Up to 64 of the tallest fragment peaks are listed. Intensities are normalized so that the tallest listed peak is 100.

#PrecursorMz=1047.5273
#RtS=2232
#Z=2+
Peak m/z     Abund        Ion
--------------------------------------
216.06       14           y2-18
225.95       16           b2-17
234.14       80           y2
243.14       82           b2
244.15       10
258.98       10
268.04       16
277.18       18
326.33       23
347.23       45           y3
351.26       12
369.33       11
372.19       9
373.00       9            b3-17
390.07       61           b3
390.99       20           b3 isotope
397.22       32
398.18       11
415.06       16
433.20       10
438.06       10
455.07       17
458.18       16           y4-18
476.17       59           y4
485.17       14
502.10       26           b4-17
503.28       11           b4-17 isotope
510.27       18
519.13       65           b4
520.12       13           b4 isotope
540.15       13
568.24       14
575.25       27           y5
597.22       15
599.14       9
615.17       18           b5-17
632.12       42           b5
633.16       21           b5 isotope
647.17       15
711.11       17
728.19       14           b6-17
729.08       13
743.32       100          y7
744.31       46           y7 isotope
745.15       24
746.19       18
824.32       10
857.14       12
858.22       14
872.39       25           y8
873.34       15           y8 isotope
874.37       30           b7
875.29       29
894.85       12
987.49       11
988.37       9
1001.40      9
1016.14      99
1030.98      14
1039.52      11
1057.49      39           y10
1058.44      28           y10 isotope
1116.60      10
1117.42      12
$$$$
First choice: NQM(ox)ELLEYGKEPAVEISK
Confidence: near certain
Chemical formula: C91H148N22O32S
Explained intensity: 59%
Protein: Uncharacterized protein YceH (yceH, O34833)
Protein positions: 46-63
Species: Bacillus subtilis
Precursor neutral mass: 2093.040 Da
Order not shown by the fragments: N1-Q2, L6-E7, G9-K10, P12-A13, S17-K18

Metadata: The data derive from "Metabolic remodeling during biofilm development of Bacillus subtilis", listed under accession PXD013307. The sample derives from Bacillus subtilis subsp. subtilis NCIB 3610 = ATCC 6051 = DSM 10. Sample details: strain: NCIB 3610; material: pellicle biofilm cells; time: 28 h. Peptides were produced with trypsin as the protease. Fragmentation | HCD. Low-resolution MS/MS; allow 0.5 m/z on fragment masses.